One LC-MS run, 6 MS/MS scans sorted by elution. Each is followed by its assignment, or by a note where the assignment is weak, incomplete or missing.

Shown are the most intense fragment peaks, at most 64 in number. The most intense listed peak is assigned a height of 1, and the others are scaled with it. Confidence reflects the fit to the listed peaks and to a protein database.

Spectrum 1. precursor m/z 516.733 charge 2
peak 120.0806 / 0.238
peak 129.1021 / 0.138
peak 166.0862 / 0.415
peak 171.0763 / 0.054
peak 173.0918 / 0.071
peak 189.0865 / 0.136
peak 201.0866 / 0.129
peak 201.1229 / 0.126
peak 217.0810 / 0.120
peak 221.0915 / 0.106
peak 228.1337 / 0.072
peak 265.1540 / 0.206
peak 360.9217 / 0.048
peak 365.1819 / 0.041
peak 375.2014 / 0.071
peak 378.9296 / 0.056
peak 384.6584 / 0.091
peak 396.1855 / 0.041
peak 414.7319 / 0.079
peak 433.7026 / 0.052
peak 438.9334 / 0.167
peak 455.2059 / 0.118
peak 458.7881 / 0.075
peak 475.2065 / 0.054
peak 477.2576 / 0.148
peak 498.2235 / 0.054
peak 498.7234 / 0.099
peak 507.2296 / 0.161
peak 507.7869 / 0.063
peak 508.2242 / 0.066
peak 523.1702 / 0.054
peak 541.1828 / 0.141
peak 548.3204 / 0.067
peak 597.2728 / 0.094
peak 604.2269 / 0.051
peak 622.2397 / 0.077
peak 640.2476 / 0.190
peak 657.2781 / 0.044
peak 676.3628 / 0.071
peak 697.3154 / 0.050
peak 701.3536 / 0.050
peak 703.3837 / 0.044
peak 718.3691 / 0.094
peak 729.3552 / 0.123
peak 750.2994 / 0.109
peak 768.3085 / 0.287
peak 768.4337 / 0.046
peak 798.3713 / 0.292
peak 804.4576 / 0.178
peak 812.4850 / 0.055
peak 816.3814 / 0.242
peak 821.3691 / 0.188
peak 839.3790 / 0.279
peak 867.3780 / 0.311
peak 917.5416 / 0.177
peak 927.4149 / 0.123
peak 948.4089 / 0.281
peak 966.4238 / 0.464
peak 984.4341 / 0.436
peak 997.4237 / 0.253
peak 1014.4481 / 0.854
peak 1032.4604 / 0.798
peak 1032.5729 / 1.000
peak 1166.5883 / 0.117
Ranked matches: no reliable match

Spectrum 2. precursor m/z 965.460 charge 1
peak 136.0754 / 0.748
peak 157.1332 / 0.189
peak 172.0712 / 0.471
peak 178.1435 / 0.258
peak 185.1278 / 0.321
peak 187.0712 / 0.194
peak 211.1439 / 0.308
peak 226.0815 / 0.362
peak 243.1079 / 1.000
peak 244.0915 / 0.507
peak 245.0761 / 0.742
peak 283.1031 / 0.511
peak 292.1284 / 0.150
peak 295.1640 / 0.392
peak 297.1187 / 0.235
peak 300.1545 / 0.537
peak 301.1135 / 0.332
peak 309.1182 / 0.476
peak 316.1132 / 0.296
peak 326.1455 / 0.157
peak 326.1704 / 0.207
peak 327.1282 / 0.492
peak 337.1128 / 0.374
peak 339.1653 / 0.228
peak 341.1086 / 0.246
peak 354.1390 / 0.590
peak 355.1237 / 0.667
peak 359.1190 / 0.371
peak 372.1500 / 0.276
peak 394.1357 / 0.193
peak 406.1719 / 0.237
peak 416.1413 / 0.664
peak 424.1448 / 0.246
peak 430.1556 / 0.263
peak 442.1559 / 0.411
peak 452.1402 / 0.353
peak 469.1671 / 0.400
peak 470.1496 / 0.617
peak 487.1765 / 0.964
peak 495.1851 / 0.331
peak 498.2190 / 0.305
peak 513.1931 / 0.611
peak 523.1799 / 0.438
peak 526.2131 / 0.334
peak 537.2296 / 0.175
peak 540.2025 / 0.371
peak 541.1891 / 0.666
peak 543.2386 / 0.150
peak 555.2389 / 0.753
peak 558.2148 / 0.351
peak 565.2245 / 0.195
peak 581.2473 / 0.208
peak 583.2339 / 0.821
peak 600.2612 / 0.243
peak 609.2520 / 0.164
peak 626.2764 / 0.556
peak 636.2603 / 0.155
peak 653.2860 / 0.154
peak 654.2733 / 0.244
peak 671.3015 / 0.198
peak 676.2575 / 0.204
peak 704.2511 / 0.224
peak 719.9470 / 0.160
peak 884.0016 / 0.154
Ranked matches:
  IADENGAYL (confidence 0.90)
Calculated monoisotopic mass: 964.4502 Da; Protein match: Serine hydroxymethyltransferase, cytosolic (SHMT1, P34896); Protein's organism: Homo sapiens; Order taken from the database: I1-A2, E4-N5, Y8-L9
Peaks accounted for: y2 (295.16), b2 (185.13), b3 (300.15), b5 (543.24), b6 (600.26), b7 (671.30), b5-NH3 (526.21), b6-NH3 (583.23), b7-H2O (653.29), b7-NH3 (654.27), a2 (157.13), immonium Y (136.08)

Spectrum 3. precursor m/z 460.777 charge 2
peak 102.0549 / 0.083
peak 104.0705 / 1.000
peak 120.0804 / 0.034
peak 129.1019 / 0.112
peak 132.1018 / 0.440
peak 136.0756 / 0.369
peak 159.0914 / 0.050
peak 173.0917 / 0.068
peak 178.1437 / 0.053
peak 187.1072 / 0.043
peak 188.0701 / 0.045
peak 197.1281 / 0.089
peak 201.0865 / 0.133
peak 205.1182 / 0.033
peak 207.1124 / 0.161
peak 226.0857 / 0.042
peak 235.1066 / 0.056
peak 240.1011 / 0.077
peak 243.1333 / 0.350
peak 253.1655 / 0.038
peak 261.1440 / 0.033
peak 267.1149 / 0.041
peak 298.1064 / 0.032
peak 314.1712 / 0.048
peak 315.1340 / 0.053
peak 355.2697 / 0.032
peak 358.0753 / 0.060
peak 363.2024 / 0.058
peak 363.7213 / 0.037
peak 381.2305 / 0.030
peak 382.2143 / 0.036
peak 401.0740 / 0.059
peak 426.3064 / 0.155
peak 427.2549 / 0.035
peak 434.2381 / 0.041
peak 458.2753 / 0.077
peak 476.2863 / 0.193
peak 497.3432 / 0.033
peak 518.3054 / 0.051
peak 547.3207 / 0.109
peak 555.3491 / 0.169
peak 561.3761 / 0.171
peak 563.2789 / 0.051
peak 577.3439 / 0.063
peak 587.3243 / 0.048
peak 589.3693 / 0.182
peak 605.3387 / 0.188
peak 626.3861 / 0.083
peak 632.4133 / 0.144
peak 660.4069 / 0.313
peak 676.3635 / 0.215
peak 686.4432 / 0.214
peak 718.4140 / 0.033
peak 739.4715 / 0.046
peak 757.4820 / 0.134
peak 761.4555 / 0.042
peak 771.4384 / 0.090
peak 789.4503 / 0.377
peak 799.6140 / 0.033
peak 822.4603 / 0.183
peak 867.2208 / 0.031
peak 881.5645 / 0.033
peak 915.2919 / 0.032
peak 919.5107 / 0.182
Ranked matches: unidentified

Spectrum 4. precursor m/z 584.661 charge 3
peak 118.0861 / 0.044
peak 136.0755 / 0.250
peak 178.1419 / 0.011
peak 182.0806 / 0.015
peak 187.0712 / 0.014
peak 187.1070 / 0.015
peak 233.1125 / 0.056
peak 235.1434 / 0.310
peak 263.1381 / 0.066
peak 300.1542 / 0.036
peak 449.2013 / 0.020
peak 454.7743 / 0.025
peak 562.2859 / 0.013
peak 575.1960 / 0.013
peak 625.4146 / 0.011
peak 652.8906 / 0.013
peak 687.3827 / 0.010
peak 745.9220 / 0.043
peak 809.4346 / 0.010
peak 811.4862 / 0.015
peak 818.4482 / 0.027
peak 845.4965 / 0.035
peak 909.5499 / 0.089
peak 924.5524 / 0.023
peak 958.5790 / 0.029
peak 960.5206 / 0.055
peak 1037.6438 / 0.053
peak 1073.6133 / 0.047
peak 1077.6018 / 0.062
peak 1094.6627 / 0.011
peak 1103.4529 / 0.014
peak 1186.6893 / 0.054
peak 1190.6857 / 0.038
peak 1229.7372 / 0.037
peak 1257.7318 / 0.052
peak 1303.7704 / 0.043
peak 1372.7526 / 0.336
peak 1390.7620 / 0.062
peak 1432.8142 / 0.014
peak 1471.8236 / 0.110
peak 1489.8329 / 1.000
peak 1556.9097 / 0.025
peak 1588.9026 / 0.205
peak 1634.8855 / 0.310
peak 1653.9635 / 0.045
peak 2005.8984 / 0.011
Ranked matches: no peptide assigned

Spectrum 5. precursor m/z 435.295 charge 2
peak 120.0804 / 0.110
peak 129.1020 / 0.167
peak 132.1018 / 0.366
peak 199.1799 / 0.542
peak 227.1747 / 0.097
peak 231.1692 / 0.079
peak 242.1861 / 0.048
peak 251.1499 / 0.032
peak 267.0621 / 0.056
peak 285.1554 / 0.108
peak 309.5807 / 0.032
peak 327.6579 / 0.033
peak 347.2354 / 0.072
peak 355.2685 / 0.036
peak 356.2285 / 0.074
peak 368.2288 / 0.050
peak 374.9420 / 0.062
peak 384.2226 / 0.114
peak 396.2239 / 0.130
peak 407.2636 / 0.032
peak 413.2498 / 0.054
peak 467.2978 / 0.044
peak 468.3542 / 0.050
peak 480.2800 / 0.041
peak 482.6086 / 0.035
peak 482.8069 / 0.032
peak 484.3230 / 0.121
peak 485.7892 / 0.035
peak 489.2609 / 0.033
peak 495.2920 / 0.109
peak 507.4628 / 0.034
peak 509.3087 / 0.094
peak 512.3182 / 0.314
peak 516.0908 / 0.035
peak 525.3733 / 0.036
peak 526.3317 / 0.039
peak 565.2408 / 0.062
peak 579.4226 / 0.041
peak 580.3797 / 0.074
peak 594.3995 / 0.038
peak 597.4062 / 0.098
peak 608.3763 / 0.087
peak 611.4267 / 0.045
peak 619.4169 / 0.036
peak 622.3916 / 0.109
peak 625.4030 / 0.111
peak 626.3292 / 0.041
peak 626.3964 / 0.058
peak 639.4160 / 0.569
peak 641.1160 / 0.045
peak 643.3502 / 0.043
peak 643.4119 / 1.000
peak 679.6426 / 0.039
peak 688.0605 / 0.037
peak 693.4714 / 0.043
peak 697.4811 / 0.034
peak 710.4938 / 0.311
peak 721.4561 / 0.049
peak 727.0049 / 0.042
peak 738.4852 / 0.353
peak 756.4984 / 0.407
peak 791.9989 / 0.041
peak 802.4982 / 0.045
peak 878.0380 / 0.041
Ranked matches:
  LLKLGNVL (confidence 0.95)
Calculated monoisotopic mass: 868.5746 Da; Protein match: F-box/WD repeat-containing protein 8 (FBXW8, Q8N3Y1); Protein's organism: Homo sapiens; Order taken from the database: none
Peaks accounted for: y1 (132.10), y2 (231.17), y6 (643.41), y7 (756.50), b2 (227.17), b3 (355.27), b4 (468.35), b5 (525.37), b6 (639.42), b7 (738.49), y4-H2O (384.22), b6-NH3 (622.39), b7-NH3 (721.46), a2 (199.18), a6 (611.43), a7 (710.49), int(LK) (242.19), int(LGN) (285.16), int(KLGN) (413.25)

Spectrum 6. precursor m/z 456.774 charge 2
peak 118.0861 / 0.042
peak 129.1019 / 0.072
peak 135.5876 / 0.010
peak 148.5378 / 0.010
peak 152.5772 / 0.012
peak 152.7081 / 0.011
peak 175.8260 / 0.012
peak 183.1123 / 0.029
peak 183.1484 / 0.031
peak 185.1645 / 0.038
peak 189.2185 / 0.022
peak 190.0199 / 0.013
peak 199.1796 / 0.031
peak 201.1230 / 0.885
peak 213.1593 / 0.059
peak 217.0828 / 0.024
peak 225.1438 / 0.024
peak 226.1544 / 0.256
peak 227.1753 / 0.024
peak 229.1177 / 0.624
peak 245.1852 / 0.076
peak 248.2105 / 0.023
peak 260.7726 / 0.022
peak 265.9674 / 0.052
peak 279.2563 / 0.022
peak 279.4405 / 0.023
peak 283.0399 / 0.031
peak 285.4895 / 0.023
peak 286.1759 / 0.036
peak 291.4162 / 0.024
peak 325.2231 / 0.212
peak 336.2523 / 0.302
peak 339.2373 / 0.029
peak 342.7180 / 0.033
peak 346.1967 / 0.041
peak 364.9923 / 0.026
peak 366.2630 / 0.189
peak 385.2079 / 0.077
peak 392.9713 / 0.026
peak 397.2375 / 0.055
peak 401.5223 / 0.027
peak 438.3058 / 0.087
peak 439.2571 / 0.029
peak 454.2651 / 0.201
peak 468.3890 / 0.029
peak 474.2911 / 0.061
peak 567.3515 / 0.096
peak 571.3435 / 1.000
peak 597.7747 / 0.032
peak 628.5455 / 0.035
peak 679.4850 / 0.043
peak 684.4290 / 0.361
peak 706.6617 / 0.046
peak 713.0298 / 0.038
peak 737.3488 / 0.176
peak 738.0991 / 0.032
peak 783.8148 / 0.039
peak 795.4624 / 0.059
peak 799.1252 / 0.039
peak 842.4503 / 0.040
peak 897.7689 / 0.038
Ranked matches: unassigned

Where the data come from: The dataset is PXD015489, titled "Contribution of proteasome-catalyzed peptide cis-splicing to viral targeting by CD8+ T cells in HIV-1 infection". The analysed material came from Homo sapiens. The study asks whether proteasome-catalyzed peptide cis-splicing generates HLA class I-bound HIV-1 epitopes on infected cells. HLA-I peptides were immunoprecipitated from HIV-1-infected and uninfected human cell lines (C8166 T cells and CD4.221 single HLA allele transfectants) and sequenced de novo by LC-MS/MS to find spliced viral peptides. Experimental condition: strain: C8166; material: T cell line cells; treatment: HIV-1 IIIB infection; extract: HLA class I-bound peptides (W6/32 immunoprecipitation). Protease: none. Instrument | Orbitrap Fusion Lumos.